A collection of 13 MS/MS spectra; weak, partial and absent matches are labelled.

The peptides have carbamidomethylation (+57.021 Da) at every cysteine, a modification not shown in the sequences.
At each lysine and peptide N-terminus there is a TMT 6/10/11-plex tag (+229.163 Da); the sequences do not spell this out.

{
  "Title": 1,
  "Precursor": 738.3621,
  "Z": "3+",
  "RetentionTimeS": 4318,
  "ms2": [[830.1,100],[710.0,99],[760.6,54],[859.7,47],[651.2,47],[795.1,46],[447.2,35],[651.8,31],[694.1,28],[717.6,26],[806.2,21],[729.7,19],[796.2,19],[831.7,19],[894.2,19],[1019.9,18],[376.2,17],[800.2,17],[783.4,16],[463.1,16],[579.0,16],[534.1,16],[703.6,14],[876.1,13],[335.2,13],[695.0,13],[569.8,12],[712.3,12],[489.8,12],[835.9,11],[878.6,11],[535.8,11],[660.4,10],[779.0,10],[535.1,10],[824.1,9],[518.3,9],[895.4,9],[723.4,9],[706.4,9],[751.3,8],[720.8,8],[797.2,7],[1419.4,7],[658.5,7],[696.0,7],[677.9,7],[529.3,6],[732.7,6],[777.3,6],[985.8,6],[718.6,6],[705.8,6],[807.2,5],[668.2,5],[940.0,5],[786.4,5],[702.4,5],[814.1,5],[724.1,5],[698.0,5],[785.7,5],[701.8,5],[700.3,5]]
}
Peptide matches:
1) LPVQECLSYVTCAQCR, probability 99%
Precursor error: +0.1 ppm
Matched intensity: 42%
Bonds covered: 8 of 15
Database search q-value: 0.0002
Matched peaks: 335.2 [y2] | 463.1 [y3] | 534.1 [y4] | 694.1 [y5] | 795.1 [y6] | 894.2 [y7] | 529.3 [y8^2+] | 579.0 [b8^2+] | 660.4 [b9^2+] | 710.0 [b10^2+] | 760.6 [b11^2+] | 876.1 [b13^2+] | 940.0 [b14^2+] | 1019.9 [b15^2+] | 700.3 [y11-H2O^2+] | 569.8 [b8-H2O^2+] | 651.2 [b9-H2O^2+] | 751.3 [b11-H2O^2+] | 695.0 [y5 13C]

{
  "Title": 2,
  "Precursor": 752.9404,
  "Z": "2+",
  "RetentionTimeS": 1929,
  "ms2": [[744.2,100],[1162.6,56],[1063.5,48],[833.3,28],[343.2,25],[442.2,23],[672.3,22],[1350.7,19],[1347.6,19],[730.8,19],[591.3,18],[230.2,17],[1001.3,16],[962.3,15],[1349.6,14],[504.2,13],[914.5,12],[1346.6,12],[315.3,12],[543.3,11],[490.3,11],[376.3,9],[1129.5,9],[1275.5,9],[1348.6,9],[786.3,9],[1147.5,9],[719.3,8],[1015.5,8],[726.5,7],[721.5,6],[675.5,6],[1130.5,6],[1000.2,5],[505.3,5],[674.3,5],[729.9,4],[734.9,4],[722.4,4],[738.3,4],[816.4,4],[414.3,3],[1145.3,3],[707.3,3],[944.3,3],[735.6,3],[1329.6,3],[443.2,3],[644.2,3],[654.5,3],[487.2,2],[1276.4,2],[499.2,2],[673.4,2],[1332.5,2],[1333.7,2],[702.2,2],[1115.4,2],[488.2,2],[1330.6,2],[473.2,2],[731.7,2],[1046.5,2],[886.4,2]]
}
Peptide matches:
1) IVTENQTNK, probability 99%
Precursor error: -0.0 ppm
Matched intensity: 64%
Bonds covered: 8 of 8
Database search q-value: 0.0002
Matched peaks: 376.3 [y1] | 490.3 [y2] | 591.3 [y3] | 719.3 [y4] | 833.3 [y5] | 962.3 [y6] | 1063.5 [y7] | 1162.6 [y8] | 343.2 [b1] | 442.2 [b2] | 543.3 [b3] | 672.3 [b4] | 786.3 [b5] | 914.5 [b6] | 1015.5 [b7] | 1129.5 [b8] | 473.2 [y2-NH3] | 816.4 [y5-NH3] | 1046.5 [y7-NH3] | 654.5 [b4-H2O] | 315.3 [a1] | 414.3 [a2] | 744.2 [precursor-H2O^2+] | 443.2 [b2 13C] | 673.4 [b4 13C] | 1130.5 [b8 13C]

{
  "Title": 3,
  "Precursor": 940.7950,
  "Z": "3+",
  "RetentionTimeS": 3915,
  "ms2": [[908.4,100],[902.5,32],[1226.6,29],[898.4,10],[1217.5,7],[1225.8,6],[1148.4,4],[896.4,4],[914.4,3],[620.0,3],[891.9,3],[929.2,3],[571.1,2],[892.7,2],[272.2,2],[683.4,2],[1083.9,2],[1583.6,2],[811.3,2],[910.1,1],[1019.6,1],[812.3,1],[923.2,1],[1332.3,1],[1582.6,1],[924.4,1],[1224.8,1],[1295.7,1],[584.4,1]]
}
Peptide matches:
1) GSPIVQEPEEASEPKEESS(ph)PR, probability 80%
2) GSPIVQEPEEASEPKEES(ph)SPR, probability 15%
Too few site-determining ions to place the modification firmly.
Matched peaks under the best match: 272.2 [y2] | 620.0 [y8^2+] | 584.4 [b4] | 683.4 [b5] | 1295.7 [b10] | 891.9 [y14-H3PO4^2+] | 1225.8 [b19-H3PO4^2+] | 908.4 [precursor-H3PO4^3+]

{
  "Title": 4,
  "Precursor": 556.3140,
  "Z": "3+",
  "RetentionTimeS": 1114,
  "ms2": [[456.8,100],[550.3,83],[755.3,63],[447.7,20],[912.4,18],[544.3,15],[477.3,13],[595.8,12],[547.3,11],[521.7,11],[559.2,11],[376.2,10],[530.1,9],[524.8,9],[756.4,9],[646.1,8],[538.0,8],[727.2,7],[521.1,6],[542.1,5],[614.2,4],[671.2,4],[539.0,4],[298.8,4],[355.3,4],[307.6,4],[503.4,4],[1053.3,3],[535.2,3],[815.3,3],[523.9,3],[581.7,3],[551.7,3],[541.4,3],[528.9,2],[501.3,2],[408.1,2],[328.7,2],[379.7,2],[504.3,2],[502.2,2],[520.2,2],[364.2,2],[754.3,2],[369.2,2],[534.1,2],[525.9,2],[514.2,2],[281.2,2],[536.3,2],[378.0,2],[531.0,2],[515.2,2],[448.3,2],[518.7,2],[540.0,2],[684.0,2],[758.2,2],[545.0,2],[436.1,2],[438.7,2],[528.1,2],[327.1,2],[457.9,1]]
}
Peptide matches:
1) ASNGPVPGSGHTK, probability 99%
Precursor error: -0.1 ppm
Matched intensity: 67%
Bonds covered: 8 of 12
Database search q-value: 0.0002
Matched peaks: 376.2 [y1] | 477.3 [y2] | 614.2 [y3] | 307.6 [y3^2+] | 671.2 [y4] | 379.7 [y5^2+] | 815.3 [y6] | 408.1 [y6^2+] | 912.4 [y7] | 456.8 [y7^2+] | 559.2 [b4] | 755.3 [b6] | 595.8 [b11^2+] | 447.7 [y7-H2O^2+] | 550.3 [precursor-H2O^3+] | 756.4 [b6 13C]

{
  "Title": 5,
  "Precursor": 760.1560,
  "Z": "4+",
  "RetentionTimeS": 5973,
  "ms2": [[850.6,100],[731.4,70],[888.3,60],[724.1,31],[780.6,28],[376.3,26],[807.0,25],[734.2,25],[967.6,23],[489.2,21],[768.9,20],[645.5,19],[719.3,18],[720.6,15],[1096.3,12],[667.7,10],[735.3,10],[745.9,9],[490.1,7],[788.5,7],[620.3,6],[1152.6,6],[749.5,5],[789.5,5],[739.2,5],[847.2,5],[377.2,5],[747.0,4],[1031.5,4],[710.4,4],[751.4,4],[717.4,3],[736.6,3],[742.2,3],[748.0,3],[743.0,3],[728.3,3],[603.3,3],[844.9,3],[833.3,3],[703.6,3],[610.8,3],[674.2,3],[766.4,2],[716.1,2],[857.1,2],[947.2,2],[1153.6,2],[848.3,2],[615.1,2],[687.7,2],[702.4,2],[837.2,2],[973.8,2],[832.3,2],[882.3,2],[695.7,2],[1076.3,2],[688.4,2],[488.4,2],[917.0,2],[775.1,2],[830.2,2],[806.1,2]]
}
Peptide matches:
1) VMDVTGDEEEEIKQEINMLK, probability 99%
Precursor error: -0.6 ppm
Matched intensity: 35%
Bonds covered: 12 of 19
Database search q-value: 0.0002
Matched peaks: 376.3 [y1] | 489.2 [y2] | 620.3 [y3] | 734.2 [y4] | 731.4 [y8^2+] | 674.2 [b4] | 832.3 [b6] | 947.2 [b7] | 667.7 [b10^2+] | 967.6 [b13^2+] | 1031.5 [b14^2+] | 1096.3 [b15^2+] | 1152.6 [b16^2+] | 377.2 [y1 13C] | 490.1 [y2 13C] | 735.3 [y4 13C]

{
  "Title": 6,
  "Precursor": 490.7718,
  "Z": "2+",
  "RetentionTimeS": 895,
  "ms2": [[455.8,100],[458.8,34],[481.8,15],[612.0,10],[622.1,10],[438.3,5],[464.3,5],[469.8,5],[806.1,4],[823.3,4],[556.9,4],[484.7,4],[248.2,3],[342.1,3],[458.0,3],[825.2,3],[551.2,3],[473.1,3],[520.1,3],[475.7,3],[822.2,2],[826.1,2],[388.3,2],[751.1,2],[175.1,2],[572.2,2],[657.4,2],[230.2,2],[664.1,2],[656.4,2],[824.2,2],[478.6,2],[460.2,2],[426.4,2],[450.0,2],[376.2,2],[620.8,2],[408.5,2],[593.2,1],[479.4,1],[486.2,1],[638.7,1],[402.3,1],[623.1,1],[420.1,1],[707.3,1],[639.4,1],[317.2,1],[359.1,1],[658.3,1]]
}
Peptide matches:
1) SAYAPSR, probability 90%
Precursor error: +0.1 ppm
Matched intensity: 15%
Bonds covered: 4 of 6
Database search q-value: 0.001
Matched peaks: 175.1 [y1] | 388.3 [b2] | 551.2 [b3] | 622.1 [b4] | 806.1 [b6] | 342.1 [y3-NH3] | 481.8 [precursor-H2O^2+] | 623.1 [b4 13C]

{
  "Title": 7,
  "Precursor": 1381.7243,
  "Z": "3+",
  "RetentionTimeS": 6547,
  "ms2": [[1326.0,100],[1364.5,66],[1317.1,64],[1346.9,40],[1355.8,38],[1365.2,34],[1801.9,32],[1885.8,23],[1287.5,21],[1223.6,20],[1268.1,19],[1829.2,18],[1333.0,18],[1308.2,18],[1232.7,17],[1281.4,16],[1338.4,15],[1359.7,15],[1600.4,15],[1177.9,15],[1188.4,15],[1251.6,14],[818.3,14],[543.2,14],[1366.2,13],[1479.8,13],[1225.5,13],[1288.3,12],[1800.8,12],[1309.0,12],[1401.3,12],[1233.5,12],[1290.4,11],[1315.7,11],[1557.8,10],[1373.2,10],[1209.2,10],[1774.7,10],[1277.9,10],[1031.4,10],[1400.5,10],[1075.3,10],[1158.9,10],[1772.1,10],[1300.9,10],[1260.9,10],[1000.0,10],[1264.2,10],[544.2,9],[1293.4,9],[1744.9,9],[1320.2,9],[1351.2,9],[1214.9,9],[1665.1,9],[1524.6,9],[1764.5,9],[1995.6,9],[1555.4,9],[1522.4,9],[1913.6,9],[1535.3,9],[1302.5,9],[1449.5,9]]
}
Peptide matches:
1) VVDNPIYLSDMGAALTGAESHELQDVLEETNILK, probability 60%
2) none of these, probability 40%
Matched peaks: 1075.3 [y7] | 1188.4 [y8] | 1287.5 [y9] | 1177.9 [y19^2+] | 1800.8 [y31^2+] | 543.2 [b3] | 1225.5 [y20-H2O^2+] | 1288.3 [y9 13C]

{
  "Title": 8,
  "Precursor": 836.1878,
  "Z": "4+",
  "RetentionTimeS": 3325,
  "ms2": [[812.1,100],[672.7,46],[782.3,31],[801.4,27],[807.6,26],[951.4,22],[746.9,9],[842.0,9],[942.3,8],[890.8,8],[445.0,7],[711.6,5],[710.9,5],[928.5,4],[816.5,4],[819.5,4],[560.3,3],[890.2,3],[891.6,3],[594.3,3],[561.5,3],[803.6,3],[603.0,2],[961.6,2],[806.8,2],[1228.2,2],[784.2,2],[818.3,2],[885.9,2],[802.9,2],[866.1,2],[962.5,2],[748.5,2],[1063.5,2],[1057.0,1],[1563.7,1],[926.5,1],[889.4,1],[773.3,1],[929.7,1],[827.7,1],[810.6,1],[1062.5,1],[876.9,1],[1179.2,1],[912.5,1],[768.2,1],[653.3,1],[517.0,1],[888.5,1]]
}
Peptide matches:
1) KEGDGSATTDAAPATS(ph)PKAEEPSK, probability 90%
2) KEGDGSATTDAAPAT(ph)SPKAEEPSK, probability 5%
Too few site-determining ions to place the modification firmly.
Precursor error: +0.3 ppm
Matched intensity: 73%
Bonds covered: 6 of 23
Matched peaks under the best match: 560.3 [y3] | 818.3 [y5] | 672.7 [y8^2+] | 890.8 [y12^2+] | 961.6 [y14^2+] | 603.0 [b8^2+] | 710.9 [b10^2+] | 782.3 [b12^2+] | 801.4 [y5-NH3] | 928.5 [b5-NH3] | 951.4 [b16-H3PO4^2+] | 746.9 [b11^2+ or y9-H2O^2+] | 842.0 [y11^2+ or y12-H3PO4^2+] | 812.1 [precursor-H3PO4^4+] | 929.7 [b5-NH3 13C]

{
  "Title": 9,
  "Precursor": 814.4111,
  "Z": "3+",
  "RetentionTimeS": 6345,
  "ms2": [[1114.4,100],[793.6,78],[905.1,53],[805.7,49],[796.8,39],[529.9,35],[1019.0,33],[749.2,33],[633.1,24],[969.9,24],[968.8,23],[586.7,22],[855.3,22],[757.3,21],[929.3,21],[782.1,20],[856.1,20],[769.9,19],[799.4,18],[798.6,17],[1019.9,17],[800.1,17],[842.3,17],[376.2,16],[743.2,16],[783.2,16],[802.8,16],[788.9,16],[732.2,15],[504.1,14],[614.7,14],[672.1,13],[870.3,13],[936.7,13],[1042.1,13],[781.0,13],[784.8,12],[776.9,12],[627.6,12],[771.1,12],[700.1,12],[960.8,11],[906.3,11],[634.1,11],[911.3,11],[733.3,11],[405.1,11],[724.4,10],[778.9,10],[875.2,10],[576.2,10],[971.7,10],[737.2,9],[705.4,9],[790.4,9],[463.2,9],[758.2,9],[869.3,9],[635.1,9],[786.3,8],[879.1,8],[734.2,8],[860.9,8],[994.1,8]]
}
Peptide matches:
1) QQPITNFLFEDFVEVDDR, probability 90%
Precursor error: +0.1 ppm
Matched intensity: 19%
Bonds covered: 7 of 17
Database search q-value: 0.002
Matched peaks: 405.1 [y3] | 504.1 [y4] | 633.1 [y5] | 732.2 [y6] | 529.9 [b7^2+] | 724.4 [b10^2+] | 782.1 [b11^2+] | 905.1 [b13^2+] | 1019.0 [b15^2+] | 634.1 [y5 13C]

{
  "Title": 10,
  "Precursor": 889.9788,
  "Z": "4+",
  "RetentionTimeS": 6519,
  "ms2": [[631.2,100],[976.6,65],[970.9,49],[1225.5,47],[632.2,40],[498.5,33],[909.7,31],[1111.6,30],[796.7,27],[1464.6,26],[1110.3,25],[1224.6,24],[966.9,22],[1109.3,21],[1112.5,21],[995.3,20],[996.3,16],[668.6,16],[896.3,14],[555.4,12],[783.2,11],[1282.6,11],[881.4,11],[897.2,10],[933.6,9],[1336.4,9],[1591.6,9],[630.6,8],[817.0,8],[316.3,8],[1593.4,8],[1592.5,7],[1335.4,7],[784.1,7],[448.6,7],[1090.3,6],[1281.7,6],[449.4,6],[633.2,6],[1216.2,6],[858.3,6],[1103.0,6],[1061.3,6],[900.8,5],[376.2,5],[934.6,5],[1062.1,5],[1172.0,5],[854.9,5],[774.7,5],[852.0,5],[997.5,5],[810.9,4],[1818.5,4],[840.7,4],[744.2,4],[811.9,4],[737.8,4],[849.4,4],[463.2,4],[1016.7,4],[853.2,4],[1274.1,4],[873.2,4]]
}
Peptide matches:
1) VYGSFLVNPEPGYNVSLLYDLENLPASK, probability 90%
Precursor error: -1.3 ppm
Matched intensity: 47%
Bonds covered: 12 of 27
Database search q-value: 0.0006
Matched peaks: 376.2 [y1] | 463.2 [y2] | 631.2 [y4] | 316.3 [y4^2+] | 744.2 [y5] | 858.3 [y6] | 1111.6 [y18^2+] | 1224.6 [y20^2+] | 1281.7 [y21^2+] | 783.2 [b5] | 896.3 [b6] | 995.3 [b7] | 1109.3 [b8] | 555.4 [b8^2+] | 1335.4 [b10] | 933.6 [b15^2+] | 976.6 [b16^2+] | 1591.6 [b27^2+] | 632.2 [y4 13C] | 784.1 [b5 13C] | 897.2 [b6 13C] | 996.3 [b7 13C]

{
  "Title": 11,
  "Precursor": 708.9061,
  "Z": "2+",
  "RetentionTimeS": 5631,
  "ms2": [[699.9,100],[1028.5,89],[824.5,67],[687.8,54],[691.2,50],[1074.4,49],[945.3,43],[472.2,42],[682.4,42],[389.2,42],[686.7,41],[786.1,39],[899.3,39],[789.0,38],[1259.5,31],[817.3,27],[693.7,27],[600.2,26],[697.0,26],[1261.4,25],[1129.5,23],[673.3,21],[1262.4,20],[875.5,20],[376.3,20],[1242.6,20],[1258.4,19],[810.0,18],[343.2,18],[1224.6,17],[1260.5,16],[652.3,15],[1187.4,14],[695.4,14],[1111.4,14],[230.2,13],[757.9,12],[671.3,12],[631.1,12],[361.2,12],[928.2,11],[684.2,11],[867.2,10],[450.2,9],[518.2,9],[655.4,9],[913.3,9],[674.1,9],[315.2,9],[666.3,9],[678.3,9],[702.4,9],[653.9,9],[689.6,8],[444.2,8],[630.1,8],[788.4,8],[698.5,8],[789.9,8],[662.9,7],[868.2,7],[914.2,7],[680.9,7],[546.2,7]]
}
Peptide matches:
1) LEQWLETLR, probability 99%
Precursor error: +0.1 ppm
Matched intensity: 40%
Bonds covered: 7 of 8
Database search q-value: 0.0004
Matched peaks: 389.2 [y3] | 518.2 [y4] | 817.3 [y6] | 945.3 [y7] | 1074.4 [y8] | 343.2 [b1] | 472.2 [b2] | 600.2 [b3] | 899.3 [b5] | 1028.5 [b6] | 1129.5 [b7] | 1242.6 [b8] | 1111.4 [b7-H2O] | 1224.6 [b8-H2O] | 315.2 [a1] | 444.2 [a2] | 699.9 [precursor-H2O^2+]

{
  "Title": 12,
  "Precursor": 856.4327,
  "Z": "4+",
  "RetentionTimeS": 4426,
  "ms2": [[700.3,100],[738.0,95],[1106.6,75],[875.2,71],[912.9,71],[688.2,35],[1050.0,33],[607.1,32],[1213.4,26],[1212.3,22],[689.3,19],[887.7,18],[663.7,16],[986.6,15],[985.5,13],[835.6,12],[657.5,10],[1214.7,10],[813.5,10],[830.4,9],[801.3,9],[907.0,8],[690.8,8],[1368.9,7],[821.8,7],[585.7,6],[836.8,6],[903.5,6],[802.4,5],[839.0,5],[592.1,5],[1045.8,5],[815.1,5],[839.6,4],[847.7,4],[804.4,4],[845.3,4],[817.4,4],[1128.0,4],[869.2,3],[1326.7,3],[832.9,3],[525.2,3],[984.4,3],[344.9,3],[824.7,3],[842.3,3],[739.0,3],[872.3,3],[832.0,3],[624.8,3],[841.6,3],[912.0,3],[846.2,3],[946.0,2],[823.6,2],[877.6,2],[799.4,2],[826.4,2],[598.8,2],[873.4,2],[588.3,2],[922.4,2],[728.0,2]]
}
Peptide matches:
1) QTQFHGSEGRPTAFPVQLPENALPWDDR, probability 90%
Precursor error: +0.3 ppm
Matched intensity: 67%
Bonds covered: 8 of 27
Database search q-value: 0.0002
Matched peaks: 688.2 [y5] | 801.3 [y6] | 872.3 [y7] | 986.6 [y8] | 1212.3 [y10] | 607.1 [y10^2+] | 663.7 [y11^2+] | 887.7 [b14^2+] | 657.5 [b16^3+] | 1050.0 [b17^2+] | 700.3 [b17^3+] | 738.0 [b18^3+] | 875.2 [b22^3+] | 912.9 [b23^3+] | 813.5 [b20^3+ or b13^2+] | 985.5 [b16^2+ or y17^2+] | 689.3 [y5 13C] | 802.4 [y6 13C]

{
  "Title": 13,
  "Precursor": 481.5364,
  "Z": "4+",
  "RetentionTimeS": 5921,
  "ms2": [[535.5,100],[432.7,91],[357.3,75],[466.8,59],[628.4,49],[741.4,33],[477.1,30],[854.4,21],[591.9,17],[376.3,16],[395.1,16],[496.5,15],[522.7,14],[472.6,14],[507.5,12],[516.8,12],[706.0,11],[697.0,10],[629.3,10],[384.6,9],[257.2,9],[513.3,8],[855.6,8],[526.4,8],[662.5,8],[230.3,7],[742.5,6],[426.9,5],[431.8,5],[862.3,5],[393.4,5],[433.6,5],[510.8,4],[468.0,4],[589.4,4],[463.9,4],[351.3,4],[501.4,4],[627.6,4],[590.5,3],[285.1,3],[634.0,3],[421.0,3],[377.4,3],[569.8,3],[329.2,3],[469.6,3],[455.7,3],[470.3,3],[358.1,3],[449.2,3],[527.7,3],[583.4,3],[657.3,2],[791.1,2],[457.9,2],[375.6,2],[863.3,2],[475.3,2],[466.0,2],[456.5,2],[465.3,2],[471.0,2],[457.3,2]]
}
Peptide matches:
1) IIGDLLHFQGSHK, probability 99%
Precursor error: +1.1 ppm
Matched intensity: 78%
Bonds covered: 9 of 12
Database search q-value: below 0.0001
Matched peaks: 376.3 [y1] | 657.3 [y4] | 329.2 [y4^2+] | 466.8 [y6^2+] | 535.5 [y7^2+] | 357.3 [y7^3+] | 591.9 [y8^2+] | 395.1 [y8^3+] | 432.7 [y9^3+] | 791.1 [y12^2+] | 628.4 [b4] | 741.4 [b5] | 854.4 [b6] | 496.5 [b7^2+] | 569.8 [b8^2+] | 634.0 [b9^2+] | 662.5 [b10^2+] | 516.8 [b12^3+] | 257.2 [y2^2+ or b3^2+] | 697.0 [b11-H2O^2+ or y10-H2O^2+] | 706.0 [y10^2+ or b11^2+] | 477.1 [precursor-H2O^4+] | 377.4 [y1 13C] | 629.3 [b4 13C] | 742.5 [b5 13C] | 855.6 [b6 13C]

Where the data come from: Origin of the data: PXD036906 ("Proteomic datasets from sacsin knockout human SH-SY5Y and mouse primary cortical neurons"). The sample is from Mus musculus. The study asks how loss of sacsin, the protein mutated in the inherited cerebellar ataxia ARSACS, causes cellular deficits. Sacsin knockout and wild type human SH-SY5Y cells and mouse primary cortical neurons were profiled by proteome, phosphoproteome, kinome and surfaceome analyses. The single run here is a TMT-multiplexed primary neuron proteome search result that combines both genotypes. The protein sample was treated with trypsin for digestion. Fragmentation by CID. MS2 resolution: low (0.5 m/z tolerance).